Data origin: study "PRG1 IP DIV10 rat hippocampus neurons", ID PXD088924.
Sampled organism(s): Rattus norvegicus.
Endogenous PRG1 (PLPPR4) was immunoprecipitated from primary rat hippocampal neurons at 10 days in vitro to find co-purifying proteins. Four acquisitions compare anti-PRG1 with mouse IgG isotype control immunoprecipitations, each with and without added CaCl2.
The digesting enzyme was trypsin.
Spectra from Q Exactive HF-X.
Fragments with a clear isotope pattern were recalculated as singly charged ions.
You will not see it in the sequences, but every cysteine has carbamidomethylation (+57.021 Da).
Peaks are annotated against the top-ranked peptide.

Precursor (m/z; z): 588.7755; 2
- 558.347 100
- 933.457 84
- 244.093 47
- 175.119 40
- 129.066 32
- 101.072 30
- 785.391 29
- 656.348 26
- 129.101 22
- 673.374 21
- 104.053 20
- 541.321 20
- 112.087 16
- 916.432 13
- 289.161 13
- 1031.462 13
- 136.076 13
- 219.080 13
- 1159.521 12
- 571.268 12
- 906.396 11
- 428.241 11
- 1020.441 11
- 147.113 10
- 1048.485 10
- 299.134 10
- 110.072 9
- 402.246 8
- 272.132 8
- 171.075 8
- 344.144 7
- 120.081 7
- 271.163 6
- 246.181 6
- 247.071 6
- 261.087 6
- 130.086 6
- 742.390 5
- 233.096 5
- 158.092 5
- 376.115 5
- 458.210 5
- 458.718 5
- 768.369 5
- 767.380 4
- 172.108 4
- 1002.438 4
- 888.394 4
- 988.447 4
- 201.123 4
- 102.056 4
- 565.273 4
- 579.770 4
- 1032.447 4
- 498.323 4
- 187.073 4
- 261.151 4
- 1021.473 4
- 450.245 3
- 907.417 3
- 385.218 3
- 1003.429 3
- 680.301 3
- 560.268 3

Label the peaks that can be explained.
y1 +R at 175.119 | y2 +N at 289.161 | y4 +LR at 558.347 | y5 +D at 673.374 | y7 +ME at 933.457 | y8 +D at 1048.485 | y9++ +A at 560.268 | b2 +GA at 129.066 | b3 +D at 244.093 | b8 at 888.394 | b9 +N at 1002.438 | y1-NH3 at 158.092 | y3-NH3 at 428.241 | y4-NH3 at 541.321 | y5-NH3 at 656.348 | y6-NH3 at 785.391 | y7-NH3 at 916.432 | y7-NH3++ at 458.718 | y8-NH3 at 1031.462 | a2 at 101.072 | parent-H2O++ at 579.770 | int AD at 187.073 | int DME at 376.115 | int DLR at 385.218 | immonium E at 102.056 | immonium M at 104.053 | immonium R-NH3 at 112.087

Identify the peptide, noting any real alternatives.
- GADMEDLRNR (0.98)

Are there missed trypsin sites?
Count: 1. Location: after R8.